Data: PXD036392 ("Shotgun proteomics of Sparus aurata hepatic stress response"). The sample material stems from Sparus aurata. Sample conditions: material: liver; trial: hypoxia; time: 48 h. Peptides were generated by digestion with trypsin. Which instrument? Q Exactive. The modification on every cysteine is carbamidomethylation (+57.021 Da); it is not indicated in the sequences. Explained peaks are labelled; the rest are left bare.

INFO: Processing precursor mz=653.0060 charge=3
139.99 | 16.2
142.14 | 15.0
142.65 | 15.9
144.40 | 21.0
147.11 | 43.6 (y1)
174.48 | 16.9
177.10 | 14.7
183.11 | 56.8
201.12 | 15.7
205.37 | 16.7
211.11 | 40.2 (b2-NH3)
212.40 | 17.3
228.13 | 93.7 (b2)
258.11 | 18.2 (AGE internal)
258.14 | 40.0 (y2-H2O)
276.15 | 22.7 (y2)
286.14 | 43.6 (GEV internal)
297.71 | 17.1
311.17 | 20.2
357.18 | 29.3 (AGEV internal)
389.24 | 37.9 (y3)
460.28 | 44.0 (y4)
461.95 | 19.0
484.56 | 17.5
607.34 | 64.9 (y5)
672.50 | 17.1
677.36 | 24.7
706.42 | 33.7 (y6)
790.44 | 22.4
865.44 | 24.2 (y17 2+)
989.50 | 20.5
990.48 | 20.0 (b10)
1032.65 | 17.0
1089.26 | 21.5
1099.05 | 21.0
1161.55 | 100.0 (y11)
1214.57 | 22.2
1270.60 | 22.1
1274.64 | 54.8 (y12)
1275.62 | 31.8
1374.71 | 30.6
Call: LNAGEVVIGDGGFVFALEK + a sodium ion in place of a proton (+21.982 Da) (site open)
P(correct): 90%
Next best: nothing close